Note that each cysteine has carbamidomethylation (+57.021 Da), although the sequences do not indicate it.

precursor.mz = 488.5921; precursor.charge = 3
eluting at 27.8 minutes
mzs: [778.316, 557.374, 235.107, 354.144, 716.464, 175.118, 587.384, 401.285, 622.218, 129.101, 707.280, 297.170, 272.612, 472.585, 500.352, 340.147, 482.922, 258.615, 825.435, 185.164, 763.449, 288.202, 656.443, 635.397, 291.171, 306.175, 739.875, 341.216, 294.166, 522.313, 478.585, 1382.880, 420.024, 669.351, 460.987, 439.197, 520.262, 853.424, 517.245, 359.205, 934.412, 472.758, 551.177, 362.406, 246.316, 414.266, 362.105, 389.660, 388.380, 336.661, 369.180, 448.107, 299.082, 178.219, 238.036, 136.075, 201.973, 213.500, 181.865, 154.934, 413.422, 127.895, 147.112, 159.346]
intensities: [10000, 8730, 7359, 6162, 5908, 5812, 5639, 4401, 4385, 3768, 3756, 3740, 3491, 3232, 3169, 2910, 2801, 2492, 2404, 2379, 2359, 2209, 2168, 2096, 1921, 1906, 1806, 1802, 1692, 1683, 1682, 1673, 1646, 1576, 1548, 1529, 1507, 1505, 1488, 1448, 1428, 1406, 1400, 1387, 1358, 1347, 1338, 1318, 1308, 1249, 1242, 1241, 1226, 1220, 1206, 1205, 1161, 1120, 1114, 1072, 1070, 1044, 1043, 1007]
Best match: RHPEYAVSVLLR with an aluminium ion in place of three protons (+23.958 Da); the site is not settled [90%]
Source protein: Albumin (ALB, P02769); Measured neutral mass: 1462.754 Da
Peak annotations: 778.32: b6, 354.14: b5++, 175.12: y1, 587.38: y5, 401.29: y3, 707.28: b5, 272.61: b4++, 500.35: y4, 288.20: y2, 294.17: b2, 439.20: b7++, 551.18: int. HPE(al)Y, 389.66: b6++, 136.08: immonium Y

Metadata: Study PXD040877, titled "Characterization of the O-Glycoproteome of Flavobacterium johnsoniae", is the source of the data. The sample material stems from Flavobacterium johnsoniae UW101. The study characterises the O-glycoproteome of the gliding Bacteroidota bacterium Flavobacterium johnsoniae, identifying glycosylation sites and the major glycan structure. Cells were fractionated into membrane (cell envelope), soluble and culture fluid fractions. Each fraction was separated by SDS-PAGE into 12 bands and analysed. Sample conditions: strain: UW101; material: soluble fraction; extract: SDS-PAGE gel bands, trypsin digest. Protease: trypsin. The measurements were made on Orbitrap Fusion Lumos.